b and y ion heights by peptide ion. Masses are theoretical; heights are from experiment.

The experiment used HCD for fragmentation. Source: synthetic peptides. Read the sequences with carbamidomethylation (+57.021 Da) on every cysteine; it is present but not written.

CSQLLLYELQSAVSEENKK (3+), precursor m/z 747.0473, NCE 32
991.505 (1000) y(9), 248.070 (980) b(2), 376.129 (892) b(3), 734.368 (859) y(6), 147.113 (694) y(1), 762.881 (639) y(13)^2+
833.436 (634) y(7), 875.965 (630) y(15)^2+, 489.213 (578) b(4), 1232.648 (537) y(11), 1119.564 (534) y(10), 904.473 (517) y(8)
819.423 (467) y(14)^2+, 1361.691 (381) y(12), 996.536 (350) y(17)^2+, 647.336 (346) y(5), 1120.571 (311) b(9), 932.507 (262) y(16)^2+
715.381 (252) b(6), 1007.487 (213) b(8), 518.293 (208) y(4), 616.828 (208) y(11)^2+, 389.251 (178) y(3), 602.297 (166) b(5)

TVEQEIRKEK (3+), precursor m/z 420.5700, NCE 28
530.293 (1000) y(8)^2+, 579.828 (206) y(9)^2+, 201.123 (115) b(2), 465.772 (81) y(7)^2+, 802.478 (35) y(6), 147.113 (21) y(1)
337.221 (19) y(5)^2+, 673.436 (17) y(5), 560.352 (13) y(4), 401.743 (12) y(6)^2+, 276.155 (11) y(2), 404.250 (6) y(3)
930.537 (6) y(7), 330.166 (4) b(3), 557.299 (3) b(9)^2+

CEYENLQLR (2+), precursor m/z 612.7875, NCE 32
935.495 (1000) y(7), 290.081 (451) b(2), 772.431 (450) y(6), 643.389 (396) y(5), 416.262 (174) y(3), 529.346 (143) y(4)
1064.537 (138) y(8), 453.144 (115) b(3), 175.119 (112) y(1), 288.203 (103) y(2), 582.186 (30) b(4), 696.229 (7) b(5)
809.313 (6) b(6), 468.251 (5) y(7)^2+

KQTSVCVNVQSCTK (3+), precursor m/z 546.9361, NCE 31
623.282 (1000) y(5), 544.309 (957) b(5), 704.340 (954) b(6), 495.223 (951) y(4), 836.393 (904) y(7), 722.350 (666) y(6)
147.113 (539) y(1), 917.451 (373) b(8), 803.408 (349) b(7), 352.673 (296) b(6)^2+, 408.191 (241) y(3), 935.461 (201) y(8)
445.241 (189) b(4), 248.160 (178) y(2), 257.161 (135) b(2), 358.208 (68) b(3)

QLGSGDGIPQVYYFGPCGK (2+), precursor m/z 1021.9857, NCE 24
1315.614 (1000) y(11), 728.357 (286) b(8), 518.239 (173) y(5), 665.308 (137) y(6), 991.434 (135) y(8), 828.371 (116) y(7)
658.311 (69) y(11)^2+, 242.150 (60) b(2), 461.218 (55) y(4), 1090.503 (54) y(9), 1485.719 (50) y(13), 615.273 (46) b(7)
829.388 (43) y(15)^2+, 558.252 (39) b(6), 1801.821 (33) y(17), 299.171 (30) b(3), 1052.537 (29) b(11), 901.414 (25) y(17)^2+
1215.600 (22) b(12), 386.203 (22) b(4), 1657.768 (18) y(15), 1525.732 (18) b(14), 1600.746 (16) y(14), 1218.561 (15) y(10)
204.134 (14) y(2), 1744.800 (13) y(16), 1428.698 (12) y(12), 953.469 (12) b(10), 1378.664 (11) b(13), 957.956 (8) y(18)^2+
147.113 (7) y(1), 443.225 (7) b(5), 364.165 (6) y(3), 1582.754 (5) b(15), 714.853 (5) y(12)^2+, 825.410 (5) b(9)

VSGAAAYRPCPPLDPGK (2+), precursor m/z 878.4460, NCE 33
301.187 (1000) y(3), 1455.705 (448) b(14), 204.134 (153) y(2), 147.113 (100) y(1), 723.404 (71) y(7), 1033.488 (68) b(10)
416.214 (58) y(4), 1340.678 (55) b(13), 776.405 (53) b(8), 187.108 (18) b(2), 315.166 (18) b(4), 980.487 (17) y(9)
785.396 (13) y(15)^2+, 828.912 (13) y(16)^2+, 386.203 (12) b(5), 1370.688 (11) y(12), 626.351 (11) y(6), 1136.588 (11) y(10)
244.129 (11) b(3), 517.248 (10) b(10)^2+, 457.241 (10) b(6), 1299.651 (10) y(11), 1441.726 (6) y(13), 1609.779 (6) b(16)
565.774 (3) b(11)^2+, 721.366 (3) y(13)^2+, 620.304 (3) b(7), 614.301 (3) b(12)^2+